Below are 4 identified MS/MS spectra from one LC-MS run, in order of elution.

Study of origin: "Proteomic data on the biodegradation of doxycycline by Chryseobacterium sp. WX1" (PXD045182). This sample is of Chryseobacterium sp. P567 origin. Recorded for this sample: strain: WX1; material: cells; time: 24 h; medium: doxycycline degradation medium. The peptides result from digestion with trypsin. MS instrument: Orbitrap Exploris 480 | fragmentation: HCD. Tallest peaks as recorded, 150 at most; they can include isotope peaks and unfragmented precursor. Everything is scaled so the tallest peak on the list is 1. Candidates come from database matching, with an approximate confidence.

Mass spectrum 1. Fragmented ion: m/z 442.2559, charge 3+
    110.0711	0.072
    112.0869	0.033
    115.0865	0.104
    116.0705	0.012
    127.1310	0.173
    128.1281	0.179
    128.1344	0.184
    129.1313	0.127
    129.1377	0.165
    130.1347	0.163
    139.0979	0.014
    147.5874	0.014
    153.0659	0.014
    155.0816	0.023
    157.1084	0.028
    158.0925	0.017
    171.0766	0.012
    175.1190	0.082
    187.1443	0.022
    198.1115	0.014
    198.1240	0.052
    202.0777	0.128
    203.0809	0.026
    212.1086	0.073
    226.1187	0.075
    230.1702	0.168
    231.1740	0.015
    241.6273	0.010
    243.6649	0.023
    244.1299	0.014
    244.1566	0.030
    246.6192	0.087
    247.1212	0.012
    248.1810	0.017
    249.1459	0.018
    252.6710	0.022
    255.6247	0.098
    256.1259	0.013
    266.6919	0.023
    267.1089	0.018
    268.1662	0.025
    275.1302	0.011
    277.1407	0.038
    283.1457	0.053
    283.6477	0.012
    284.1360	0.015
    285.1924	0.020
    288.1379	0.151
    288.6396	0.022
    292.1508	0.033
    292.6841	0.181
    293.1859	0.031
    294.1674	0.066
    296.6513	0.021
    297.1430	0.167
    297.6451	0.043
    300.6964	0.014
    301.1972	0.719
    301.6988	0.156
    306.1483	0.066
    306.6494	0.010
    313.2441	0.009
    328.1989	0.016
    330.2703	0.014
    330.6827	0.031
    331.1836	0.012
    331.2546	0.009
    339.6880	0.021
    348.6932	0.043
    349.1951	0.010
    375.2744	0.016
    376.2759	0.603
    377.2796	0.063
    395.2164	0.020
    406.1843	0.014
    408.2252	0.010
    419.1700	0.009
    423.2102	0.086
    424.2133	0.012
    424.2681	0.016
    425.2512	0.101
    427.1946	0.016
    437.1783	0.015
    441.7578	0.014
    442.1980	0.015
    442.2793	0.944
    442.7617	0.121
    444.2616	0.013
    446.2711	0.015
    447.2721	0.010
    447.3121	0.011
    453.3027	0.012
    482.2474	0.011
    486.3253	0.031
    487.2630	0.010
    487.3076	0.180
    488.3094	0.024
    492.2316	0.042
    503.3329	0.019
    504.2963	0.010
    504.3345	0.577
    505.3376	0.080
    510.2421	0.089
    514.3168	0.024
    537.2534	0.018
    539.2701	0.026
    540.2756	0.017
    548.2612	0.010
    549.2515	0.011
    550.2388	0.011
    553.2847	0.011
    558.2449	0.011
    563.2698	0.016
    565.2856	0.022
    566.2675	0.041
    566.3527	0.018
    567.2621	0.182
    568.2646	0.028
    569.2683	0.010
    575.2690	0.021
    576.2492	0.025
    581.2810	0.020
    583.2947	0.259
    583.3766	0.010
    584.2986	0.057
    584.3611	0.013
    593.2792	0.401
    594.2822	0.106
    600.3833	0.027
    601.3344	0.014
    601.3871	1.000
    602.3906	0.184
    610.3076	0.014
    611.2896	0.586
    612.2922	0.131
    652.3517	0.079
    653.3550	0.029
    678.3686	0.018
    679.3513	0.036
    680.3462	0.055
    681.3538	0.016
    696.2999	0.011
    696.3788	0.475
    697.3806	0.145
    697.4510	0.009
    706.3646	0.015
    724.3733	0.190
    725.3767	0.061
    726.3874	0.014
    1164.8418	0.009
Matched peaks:
376.28 → y1 +K(tmt)
504.33 → y2 +Q
252.67 → y2++
601.39 → y3 +P
301.20 → y3++
294.17 → b2 +RH
147.59 → b2++
423.21 → b3 +E
212.11 → b3++
510.24 → b4 +S
255.62 → b4++
611.29 → b5 +T
306.15 → b5++
724.37 → b6 +I
486.33 → y2-H2O
487.31 → y2-NH3
244.16 → y2-NH3++
583.38 → y3-H2O
584.36 → y3-NH3
292.68 → y3-NH3++
697.45 → y4-NH3
277.14 → b2-NH3
406.18 → b3-NH3
492.23 → b4-H2O
246.62 → b4-H2O++
593.28 → b5-H2O
297.14 → b5-H2O++
706.36 → b6-H2O
395.22 → a3
482.25 → a4
583.29 → a5
696.38 → a6
198.12 → int PQ-CO
226.12 → int PQ
267.11 → int HE
110.07 → immonium H
112.09 → immonium R-NH3
230.17 → cleaved tag
127.13 → reporter
128.13 → reporter
128.13 → reporter
129.13 → reporter
129.14 → reporter
130.13 → reporter
231.17 → cleaved tag iso1
247.12 → b4-H2O++ iso1
256.13 → b4++ iso1
293.19 → y3-NH3++ iso1
297.65 → b5-H2O++ iso1
301.70 → y3++ iso1
306.65 → b5++ iso1
377.28 → y1 iso1
424.21 → b3 iso1
488.31 → y2-NH3 iso1
505.34 → y2 iso1
584.30 → a5 iso1
594.28 → b5-H2O iso1
602.39 → y3 iso1
612.29 → b5 iso1
697.38 → a6 iso1
725.38 → b6 iso1
Assignment: RHESTIPQK(tmt)
Estimated confidence: 99%
Precursor error: -0.2 ppm

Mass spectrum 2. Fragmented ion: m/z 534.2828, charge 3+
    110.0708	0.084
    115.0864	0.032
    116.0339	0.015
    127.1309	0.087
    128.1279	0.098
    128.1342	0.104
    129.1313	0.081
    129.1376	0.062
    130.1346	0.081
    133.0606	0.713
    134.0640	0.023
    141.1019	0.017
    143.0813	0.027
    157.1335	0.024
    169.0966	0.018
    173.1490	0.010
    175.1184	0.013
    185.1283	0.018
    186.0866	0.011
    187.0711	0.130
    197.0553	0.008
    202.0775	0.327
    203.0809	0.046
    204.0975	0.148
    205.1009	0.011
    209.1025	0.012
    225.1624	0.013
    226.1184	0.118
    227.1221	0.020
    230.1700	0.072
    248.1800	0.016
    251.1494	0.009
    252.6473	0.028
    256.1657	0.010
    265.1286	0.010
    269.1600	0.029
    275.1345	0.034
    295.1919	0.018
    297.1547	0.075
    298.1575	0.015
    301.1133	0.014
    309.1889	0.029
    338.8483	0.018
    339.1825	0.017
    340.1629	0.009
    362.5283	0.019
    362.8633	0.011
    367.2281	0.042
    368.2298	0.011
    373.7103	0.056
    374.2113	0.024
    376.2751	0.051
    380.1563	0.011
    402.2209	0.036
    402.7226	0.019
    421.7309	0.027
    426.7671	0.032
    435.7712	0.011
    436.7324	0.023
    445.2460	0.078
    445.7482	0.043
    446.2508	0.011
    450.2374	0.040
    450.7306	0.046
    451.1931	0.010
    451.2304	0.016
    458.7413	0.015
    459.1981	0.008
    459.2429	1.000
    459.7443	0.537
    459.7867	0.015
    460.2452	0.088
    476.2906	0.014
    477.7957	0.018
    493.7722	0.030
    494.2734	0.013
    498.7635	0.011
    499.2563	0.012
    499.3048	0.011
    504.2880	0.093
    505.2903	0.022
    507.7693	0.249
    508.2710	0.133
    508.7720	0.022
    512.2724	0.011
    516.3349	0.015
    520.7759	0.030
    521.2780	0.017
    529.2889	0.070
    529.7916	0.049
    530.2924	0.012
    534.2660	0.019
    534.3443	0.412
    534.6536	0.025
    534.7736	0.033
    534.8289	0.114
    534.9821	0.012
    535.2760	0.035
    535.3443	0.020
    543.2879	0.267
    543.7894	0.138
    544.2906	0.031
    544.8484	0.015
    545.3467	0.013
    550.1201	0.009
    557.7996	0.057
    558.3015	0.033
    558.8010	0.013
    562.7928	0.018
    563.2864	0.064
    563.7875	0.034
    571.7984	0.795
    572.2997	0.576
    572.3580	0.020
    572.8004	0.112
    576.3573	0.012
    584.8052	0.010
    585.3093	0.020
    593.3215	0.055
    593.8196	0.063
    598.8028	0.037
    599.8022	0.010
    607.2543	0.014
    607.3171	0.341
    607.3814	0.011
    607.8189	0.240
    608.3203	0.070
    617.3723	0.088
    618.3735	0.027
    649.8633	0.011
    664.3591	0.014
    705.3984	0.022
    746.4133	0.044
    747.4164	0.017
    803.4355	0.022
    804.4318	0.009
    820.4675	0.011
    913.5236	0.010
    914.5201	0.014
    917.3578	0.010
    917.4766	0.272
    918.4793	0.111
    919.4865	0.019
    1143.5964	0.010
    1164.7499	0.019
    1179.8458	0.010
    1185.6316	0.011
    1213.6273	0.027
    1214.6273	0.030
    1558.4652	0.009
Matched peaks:
133.06 → y1 +N
204.10 → y2 +A
275.13 → y3 +A
367.23 → b1 +(tmt)-H
504.29 → b2 +H
252.65 → b2++
617.37 → b3 +I
309.19 → b3++
746.41 → b4 +E
373.71 → b4++
803.44 → b5 +G
402.22 → b5++
917.48 → b6 +N
459.24 → b6++
507.77 → b7++ +P
543.29 → b8++ +A
571.80 → b9++ +G
1213.63 → b10 +A
607.32 → b10++
116.03 → y1-NH3
186.09 → y2-H2O
187.07 → y2-NH3
450.24 → b6-H2O++
450.73 → b6-NH3++
498.76 → b7-H2O++
562.79 → b9-H2O++
563.29 → b9-NH3++
598.80 → b10-NH3++
476.29 → a2
1185.63 → a10
115.09 → int AA-CO
141.10 → int PA-CO
143.08 → int AA
157.13 → int AI-CO
169.10 → int PA
185.13 → int AI
226.12 → int PAG
251.15 → int HI
256.17 → int AIA
297.15 → int PAGA
301.11 → int EGN
340.16 → int GNPA
110.07 → immonium H
230.17 → cleaved tag
127.13 → reporter
128.13 → reporter
128.13 → reporter
129.13 → reporter
129.14 → reporter
130.13 → reporter
134.06 → y1 iso1
205.10 → y2 iso1
227.12 → int PAG iso1
298.16 → int PAGA iso1
368.23 → b1 iso1
374.21 → b4++ iso1
402.72 → b5++ iso1
451.23 → b6-NH3++ iso1
459.74 → b6++ iso1
460.25 → b6++ iso2
505.29 → b2 iso1
508.27 → b7++ iso1
508.77 → b7++ iso2
543.79 → b8++ iso1
544.29 → b8++ iso2
563.79 → b9-NH3++ iso1
572.30 → b9++ iso1
572.80 → b9++ iso2
607.82 → b10++ iso1
608.32 → b10++ iso2
618.37 → b3 iso1
747.42 → b4 iso1
804.43 → b5 iso1
918.48 → b6 iso1
919.49 → b6 iso2
1214.63 → b10 iso1
Assignment: (tmt)-HHIEGNPAGAIAAN
Estimated confidence: 99%
Precursor error: -3.4 ppm

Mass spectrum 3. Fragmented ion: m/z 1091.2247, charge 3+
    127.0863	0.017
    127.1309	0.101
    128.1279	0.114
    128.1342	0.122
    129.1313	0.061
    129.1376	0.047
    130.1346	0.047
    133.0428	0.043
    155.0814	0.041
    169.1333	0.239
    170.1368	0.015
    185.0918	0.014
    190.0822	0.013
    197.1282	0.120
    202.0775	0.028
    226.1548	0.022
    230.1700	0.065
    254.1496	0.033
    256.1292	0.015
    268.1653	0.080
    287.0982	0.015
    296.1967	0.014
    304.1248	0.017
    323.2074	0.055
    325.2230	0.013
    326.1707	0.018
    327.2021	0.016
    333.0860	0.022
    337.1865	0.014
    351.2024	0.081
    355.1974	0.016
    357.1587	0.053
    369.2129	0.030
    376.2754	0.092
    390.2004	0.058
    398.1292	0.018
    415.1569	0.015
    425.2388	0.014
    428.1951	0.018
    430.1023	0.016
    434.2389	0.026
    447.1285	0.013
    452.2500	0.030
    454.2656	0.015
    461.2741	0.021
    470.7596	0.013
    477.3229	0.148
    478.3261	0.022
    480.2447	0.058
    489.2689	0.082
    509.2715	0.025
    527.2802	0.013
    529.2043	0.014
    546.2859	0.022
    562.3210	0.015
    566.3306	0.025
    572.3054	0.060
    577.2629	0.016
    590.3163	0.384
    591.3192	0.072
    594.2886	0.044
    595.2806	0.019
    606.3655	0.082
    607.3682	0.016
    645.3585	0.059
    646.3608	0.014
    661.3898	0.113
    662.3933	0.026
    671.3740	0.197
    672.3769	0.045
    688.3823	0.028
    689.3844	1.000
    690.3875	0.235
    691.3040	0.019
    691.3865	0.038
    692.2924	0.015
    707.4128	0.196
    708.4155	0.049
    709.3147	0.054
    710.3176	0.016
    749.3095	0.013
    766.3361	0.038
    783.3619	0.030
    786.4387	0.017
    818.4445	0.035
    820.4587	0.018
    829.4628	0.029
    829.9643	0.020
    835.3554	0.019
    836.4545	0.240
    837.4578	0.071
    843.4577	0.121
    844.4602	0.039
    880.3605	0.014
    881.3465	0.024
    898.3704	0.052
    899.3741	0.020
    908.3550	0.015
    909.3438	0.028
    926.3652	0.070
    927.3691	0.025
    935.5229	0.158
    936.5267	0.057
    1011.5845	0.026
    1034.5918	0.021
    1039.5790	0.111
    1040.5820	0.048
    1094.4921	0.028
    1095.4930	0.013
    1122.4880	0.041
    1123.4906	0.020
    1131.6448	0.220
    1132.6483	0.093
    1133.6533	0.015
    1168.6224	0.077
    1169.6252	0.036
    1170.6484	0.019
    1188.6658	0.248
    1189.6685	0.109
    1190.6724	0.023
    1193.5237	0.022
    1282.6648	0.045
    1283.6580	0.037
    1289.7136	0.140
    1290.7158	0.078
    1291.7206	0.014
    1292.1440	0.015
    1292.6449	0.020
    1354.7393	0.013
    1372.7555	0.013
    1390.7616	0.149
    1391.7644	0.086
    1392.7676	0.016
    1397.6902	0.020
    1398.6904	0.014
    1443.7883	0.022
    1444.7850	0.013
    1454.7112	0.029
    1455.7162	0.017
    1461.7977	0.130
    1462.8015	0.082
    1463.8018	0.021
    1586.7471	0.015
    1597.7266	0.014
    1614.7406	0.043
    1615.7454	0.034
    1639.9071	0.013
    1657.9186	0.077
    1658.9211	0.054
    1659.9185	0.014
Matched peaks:
376.28 → y1 +K(tmt)
477.32 → y2 +T
606.37 → y3 +E
707.41 → y4 +T
836.45 → y5 +E
935.52 → y6 +V
1034.59 → y7 +V
1131.64 → y8 +P
566.33 → y8++
1188.67 → y9 +G
1289.71 → y10 +T
645.36 → y10++
1390.76 → y11 +T
1461.80 → y12 +A
1657.92 → y14 +PV
829.46 → y14++
1292.14 → y23++
390.20 → b1 +(tmt)-C(cam)
489.27 → b2 +V
590.32 → b3 +T
689.38 → b4 +V
786.44 → b5 +P
843.46 → b6 +G
1039.58 → b8 +PV
1168.62 → b9 +E
1282.66 → b10 +N
1397.69 → b11 +N(deam)
1454.71 → b12 +G
1614.74 → b13 +C(cam)
818.44 → y5-H2O
1170.65 → y9-H2O
1372.76 → y11-H2O
1443.79 → y12-H2O
1639.91 → y14-H2O
820.46 → y14-H2O++
572.31 → b3-H2O
671.37 → b4-H2O
1597.73 → b13-NH3
461.27 → a2
562.32 → a3
661.39 → a4
1011.58 → a8
1586.75 → a13
127.09 → int PG-CO
155.08 → int PG
169.13 → int VP-CO
197.13 → int VP
254.15 → int VPG
256.13 → int TGP
268.17 → int PVA
287.10 → int NN(deam)G
296.20 → int PVV
326.17 → int PVE
333.09 → int N(deam)GC(cam)
351.20 → int VPGP
355.20 → int TVPG
357.16 → int C(cam)PV
369.21 → int PVAT
425.24 → int PVVE
428.20 → int C(cam)PVA
447.13 → int NN(deam)GC(cam)
480.24 → int PGPVE
527.28 → int PVATTG
594.29 → int PGPVEN
133.04 → immonium C(cam)
230.17 → cleaved tag
127.13 → reporter
128.13 → reporter
128.13 → reporter
129.13 → reporter
129.14 → reporter
130.13 → reporter
170.14 → int VP-CO iso1
478.33 → y2 iso1
591.32 → b3 iso1
607.37 → y3 iso1
662.39 → a4 iso1
672.38 → b4-H2O iso1
690.39 → b4 iso1
691.39 → b4 iso2
708.42 → y4 iso1
829.96 → y14++ iso1
837.46 → y5 iso1
844.46 → b6 iso1
936.53 → y6 iso1
1040.58 → b8 iso1
1132.65 → y8 iso1
1133.65 → y8 iso2
1169.63 → b9 iso1
1189.67 → y9 iso1
1190.67 → y9 iso2
1283.66 → b10 iso1
1290.72 → y10 iso1
1291.72 → y10 iso2
1292.64 → y23++ iso1
1391.76 → y11 iso1
1392.77 → y11 iso2
1398.69 → b11 iso1
1444.79 → y12-H2O iso1
1455.72 → b12 iso1
1462.80 → y12 iso1
1463.80 → y12 iso2
1615.75 → b13 iso1
1658.92 → y14 iso1
1659.92 → y14 iso2
Assignment: (tmt)-C(cam)VTVPGPVENN(deam)GC(cam)PVATTGPVVETETK(tmt)
Estimated confidence: 90%
Precursor error: +0.2 ppm | Protein match: OmpA family protein (EU348_05925, A0A411DK60)

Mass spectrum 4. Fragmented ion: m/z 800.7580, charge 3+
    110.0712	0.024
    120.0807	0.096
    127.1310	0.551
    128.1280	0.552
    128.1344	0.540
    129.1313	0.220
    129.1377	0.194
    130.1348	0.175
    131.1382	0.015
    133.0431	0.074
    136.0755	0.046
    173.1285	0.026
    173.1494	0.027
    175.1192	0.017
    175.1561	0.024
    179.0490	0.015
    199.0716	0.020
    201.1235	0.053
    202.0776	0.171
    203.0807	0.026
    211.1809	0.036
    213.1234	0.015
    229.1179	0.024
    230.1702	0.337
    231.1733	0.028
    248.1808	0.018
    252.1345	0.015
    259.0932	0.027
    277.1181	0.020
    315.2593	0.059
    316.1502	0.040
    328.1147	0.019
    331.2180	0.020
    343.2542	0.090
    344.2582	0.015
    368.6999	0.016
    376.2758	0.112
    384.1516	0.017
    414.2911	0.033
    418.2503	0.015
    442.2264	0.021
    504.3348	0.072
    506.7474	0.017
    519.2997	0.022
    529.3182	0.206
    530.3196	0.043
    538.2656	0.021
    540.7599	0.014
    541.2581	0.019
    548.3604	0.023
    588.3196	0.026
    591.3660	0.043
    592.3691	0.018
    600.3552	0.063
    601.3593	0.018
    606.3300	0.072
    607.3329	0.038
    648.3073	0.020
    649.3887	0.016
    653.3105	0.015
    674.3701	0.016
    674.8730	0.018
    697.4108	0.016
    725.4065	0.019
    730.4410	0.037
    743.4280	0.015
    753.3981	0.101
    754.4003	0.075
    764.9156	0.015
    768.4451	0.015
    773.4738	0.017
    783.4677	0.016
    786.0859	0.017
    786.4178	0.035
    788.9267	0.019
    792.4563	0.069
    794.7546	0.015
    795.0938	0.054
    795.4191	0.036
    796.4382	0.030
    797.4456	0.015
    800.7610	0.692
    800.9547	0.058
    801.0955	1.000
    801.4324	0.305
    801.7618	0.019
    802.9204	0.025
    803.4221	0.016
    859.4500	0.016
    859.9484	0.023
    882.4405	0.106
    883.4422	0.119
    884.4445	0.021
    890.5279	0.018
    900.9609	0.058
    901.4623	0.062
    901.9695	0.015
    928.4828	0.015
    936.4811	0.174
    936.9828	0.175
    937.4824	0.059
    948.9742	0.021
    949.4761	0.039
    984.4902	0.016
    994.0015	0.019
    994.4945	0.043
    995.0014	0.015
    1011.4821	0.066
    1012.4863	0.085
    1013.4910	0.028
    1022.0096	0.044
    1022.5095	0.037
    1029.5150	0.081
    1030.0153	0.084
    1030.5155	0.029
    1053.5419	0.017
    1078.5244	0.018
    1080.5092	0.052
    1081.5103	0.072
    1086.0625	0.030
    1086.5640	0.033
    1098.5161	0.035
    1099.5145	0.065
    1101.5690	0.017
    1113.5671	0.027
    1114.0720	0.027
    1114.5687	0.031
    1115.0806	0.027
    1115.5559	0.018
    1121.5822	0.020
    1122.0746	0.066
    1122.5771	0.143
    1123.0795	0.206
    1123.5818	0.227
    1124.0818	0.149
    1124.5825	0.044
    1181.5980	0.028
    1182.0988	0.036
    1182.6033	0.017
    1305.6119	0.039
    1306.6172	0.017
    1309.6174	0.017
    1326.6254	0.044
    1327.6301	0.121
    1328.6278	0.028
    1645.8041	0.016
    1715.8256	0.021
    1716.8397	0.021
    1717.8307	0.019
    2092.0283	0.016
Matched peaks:
376.28 → y1 +K(tmt)
504.33 → y2 +Q
796.44 → y4 +YE
1053.54 → y6 +QE
1305.61 → y8 +TE(na)
653.31 → y8++
900.96 → y13++
936.48 → y14++ +A
994.00 → y15++ +D
1029.52 → y16++ +A
343.25 → b1 +(tmt)-L
414.29 → b2 +A
529.32 → b3 +D
600.36 → b4 +A
697.41 → b5 +P
768.45 → b6 +A
315.26 → a1
794.75 → prec-H2O+++
800.76 → prec+++
136.08 → immonium Y
230.17 → cleaved tag
127.13 → reporter
128.13 → reporter
128.13 → reporter
129.13 → reporter
129.14 → reporter
130.13 → reporter
131.14 → reporter
231.17 → cleaved tag iso1
344.26 → b1 iso1
530.32 → b3 iso1
601.36 → b4 iso1
797.45 → y4 iso1
801.10 → prec+++ iso1
801.43 → prec+++ iso2
801.76 → prec+++ iso3
901.46 → y13++ iso1
901.97 → y13++ iso2
936.98 → y14++ iso1
937.48 → y14++ iso2
994.49 → y15++ iso1
995.00 → y15++ iso2
1030.02 → y16++ iso1
1030.52 → y16++ iso2
1306.62 → y8 iso1
Assignment: (tmt)-LADAPATLITEQEYEQK(tmt) + a sodium ion in place of a proton (+21.982 Da) (site open)
Estimated confidence: 90%
Protein match: Uncharacterized protein (EU348_11330, A0A411DTV8)